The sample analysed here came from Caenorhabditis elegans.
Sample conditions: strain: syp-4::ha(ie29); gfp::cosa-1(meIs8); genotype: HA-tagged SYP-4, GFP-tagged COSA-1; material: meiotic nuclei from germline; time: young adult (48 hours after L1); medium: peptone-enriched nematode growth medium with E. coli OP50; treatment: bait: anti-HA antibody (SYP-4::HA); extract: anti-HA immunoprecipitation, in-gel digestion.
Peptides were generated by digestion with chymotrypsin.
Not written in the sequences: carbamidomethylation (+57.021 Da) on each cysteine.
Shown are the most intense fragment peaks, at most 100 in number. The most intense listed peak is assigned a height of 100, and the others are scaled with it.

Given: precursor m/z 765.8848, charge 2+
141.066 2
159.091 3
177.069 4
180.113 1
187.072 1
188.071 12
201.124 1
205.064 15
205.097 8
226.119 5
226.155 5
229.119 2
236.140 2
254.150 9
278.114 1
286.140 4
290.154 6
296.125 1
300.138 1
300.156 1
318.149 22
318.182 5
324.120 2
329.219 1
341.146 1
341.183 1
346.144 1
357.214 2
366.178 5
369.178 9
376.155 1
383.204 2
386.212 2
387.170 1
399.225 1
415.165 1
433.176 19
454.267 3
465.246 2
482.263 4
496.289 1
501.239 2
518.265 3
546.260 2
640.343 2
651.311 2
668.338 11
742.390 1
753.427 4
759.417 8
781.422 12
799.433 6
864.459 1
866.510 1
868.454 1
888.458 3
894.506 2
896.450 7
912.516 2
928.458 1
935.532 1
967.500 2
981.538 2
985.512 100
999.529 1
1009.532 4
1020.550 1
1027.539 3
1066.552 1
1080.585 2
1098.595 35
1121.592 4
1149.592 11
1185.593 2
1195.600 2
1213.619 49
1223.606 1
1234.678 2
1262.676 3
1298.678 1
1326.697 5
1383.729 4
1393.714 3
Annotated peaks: y1 +W (205.097), y2 +L (318.182), y6 (759.417), y7 +E (888.458), y8 +P (985.512), y9 +L (1098.595), y10 +D (1213.619), y12 +GI (1383.729), b2 +M(ox)G (205.064), b3 +I (318.149), b4 +D (433.176), b5 +L (546.260), b8 +PER (928.458), y6-17 (742.390), y8-18 (967.500), y9-18 (1080.585), b2-64 (141.066), b3-64 (254.150), b3-18 (300.138), b4-64 (369.178), b4-18 (415.165), b5-64 (482.263), b8-64 (864.459), b10-64 (1020.550), b11-64 (1149.592), b12-64 (1262.676), a2 (177.069), a3 (290.154), a5 (518.265), internal GE (187.072), internal ID-28 (201.124), internal ID (229.119), internal GID (286.140), internal GEL (300.156), internal PER (383.204), internal GIDL (399.225), internal LPER (496.289), internal PERVGE (668.338), imm(W) (159.091)
Putative IDs:
- M(ox)GIDLPERVGELW	0.99
PTMs: oxidation on M1
Theoretical neutral mass: 1529.7548 Da
Precursor error: +0.2 ppm
Share of listed intensity explained: 74%
Protein: Aspartic protease 4 (asp-4, Q21966)
Residues: 374-386
Taxon: Caenorhabditis elegans
Precursor neutral mass: 1529.755 Da
Residues whose order the peaks leave open: V9-E11